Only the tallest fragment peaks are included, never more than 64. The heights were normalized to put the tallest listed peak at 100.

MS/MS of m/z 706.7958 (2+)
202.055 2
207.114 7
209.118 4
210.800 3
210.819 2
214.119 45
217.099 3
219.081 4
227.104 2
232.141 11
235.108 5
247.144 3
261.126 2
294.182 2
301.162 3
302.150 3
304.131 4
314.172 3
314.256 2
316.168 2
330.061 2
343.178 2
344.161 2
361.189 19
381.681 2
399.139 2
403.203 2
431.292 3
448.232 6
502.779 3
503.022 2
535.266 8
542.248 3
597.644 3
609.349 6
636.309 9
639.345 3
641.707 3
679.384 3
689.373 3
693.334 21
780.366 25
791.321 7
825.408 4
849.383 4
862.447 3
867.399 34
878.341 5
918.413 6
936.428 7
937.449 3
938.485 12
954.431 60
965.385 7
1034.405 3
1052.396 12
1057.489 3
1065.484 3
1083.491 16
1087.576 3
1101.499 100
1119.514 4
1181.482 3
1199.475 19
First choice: NVFSSSGT(ph)SFSGR [about even, 55%]; NVFSSSGTSFS(ph)GR [less likely, 25%]; NVFSSSGTS(ph)FSGR [less likely, 15%]
The site of the modification is ambiguous.
Taxon: Homo sapiens
Assignments, taking the likeliest candidate:
202.055 2 [?]
207.114 7 [int FS-CO]
209.118 4 [?]
210.800 3 [?]
210.819 2 [?]
214.119 45 [b2]
217.099 3 [int FS-H2O]
219.081 4 [?]
227.104 2 [?]
232.141 11 [y2]
235.108 5 [int FS]
247.144 3 [int VF]
261.126 2 [?]
294.182 2 [?]
301.162 3 [y3-H2O]
302.150 3 [y3-NH3]
304.131 4 [?]
314.172 3 [?]
314.256 2 [?]
316.168 2 [?]
330.061 2 [?]
343.178 2 [b3-H2O]
344.161 2 [b3-NH3]
361.189 19 [b3]
381.681 2 [?]
399.139 2 [?]
403.203 2 [?]
431.292 3 [?]
448.232 6 [y4-H2O]
502.779 3 [?]
503.022 2 [?]
535.266 8 [y5-H2O]
542.248 3 [?]
597.644 3 [?]
609.349 6 [?]
636.309 9 [y6-H3PO4]
639.345 3 [?]
641.707 3 [?]
679.384 3 [?]
689.373 3 [?]
693.334 21 [y7-H3PO4]
780.366 25 [y8-H3PO4]
791.321 7 [y7]
825.408 4 [?]
849.383 4 [b9-H3PO4]
862.447 3 [?]
867.399 34 [y9-H3PO4]
878.341 5 [y8]
918.413 6 [?]
936.428 7 [?]
937.449 3 [?]
938.485 12 [?]
954.431 60 [y10-H3PO4]
965.385 7 [y9]
1034.405 3 [y10-H2O]
1052.396 12 [y10]
1057.489 3 [?]
1065.484 3 [?]
1083.491 16 [b11-H3PO4]
1087.576 3 [?]
1101.499 100 [y11-H3PO4]
1119.514 4 [?]
1181.482 3 [y11-H2O]
1199.475 19 [y11]

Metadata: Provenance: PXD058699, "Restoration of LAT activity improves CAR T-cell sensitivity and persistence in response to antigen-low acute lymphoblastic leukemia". The biological source of the sample is Homo sapiens. Proteins were proteolysed with trypsin. MS instrument: Q Exactive HF-X. Processing: isotope clusters collapsed and converted to charge 1; other peaks left as measured.